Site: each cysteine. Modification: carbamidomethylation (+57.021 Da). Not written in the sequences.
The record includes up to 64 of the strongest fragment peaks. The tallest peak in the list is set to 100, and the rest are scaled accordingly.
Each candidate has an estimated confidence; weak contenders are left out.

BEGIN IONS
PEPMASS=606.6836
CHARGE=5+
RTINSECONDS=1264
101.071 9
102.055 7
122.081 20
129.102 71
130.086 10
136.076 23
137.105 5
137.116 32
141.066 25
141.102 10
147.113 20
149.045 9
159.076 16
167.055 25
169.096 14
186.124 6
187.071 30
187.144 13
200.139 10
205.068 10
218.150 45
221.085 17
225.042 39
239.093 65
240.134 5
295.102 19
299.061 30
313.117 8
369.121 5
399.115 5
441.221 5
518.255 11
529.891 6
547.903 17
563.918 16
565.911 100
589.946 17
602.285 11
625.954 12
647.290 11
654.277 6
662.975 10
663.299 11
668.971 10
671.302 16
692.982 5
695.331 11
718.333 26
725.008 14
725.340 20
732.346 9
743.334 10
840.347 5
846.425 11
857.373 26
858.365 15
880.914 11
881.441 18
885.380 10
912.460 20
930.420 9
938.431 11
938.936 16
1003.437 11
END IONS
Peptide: ADAGKEGNNPAEN(deam)GDAKTDQAQKAEGAGDAK
Conf.: 65%
Competing matches: ADAGKEGNNPAENGDAKTDQAQKAEGAGDAK with an M+1 precursor (20%)
Protein match: Non-histone chromosomal protein HMG-17 (HMGN2, P05204)
Fragment matches (best match): {"y1-H2O": 129.102, "y2": 218.150, "b2": 187.071, "y8": 718.333, "b9": 857.373, "y22 3+ isotope": 725.340, "y1": 147.113, "y19 2+ isotope": 938.936, "a2": 159.076, "y22 3+": 725.008, "y19 3+": 625.954, "y14 2+": 695.331, "y6": 518.255, "y19 2+": 938.431, "y9": 846.425, "y18 2+": 880.914, "y7": 647.290, "b8": 743.334, "y1-NH3": 130.086, "y2-H2O": 200.139, "y20 3+": 668.971, "imm(Q)": 101.071, "imm(E)": 102.055, "b9-NH3": 840.347}

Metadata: Species: Homo sapiens. Sample conditions: material: breast tumour tissue (FFPE) spiked with super-SILAC mix. The protease used was trypsin. These are HCD spectra.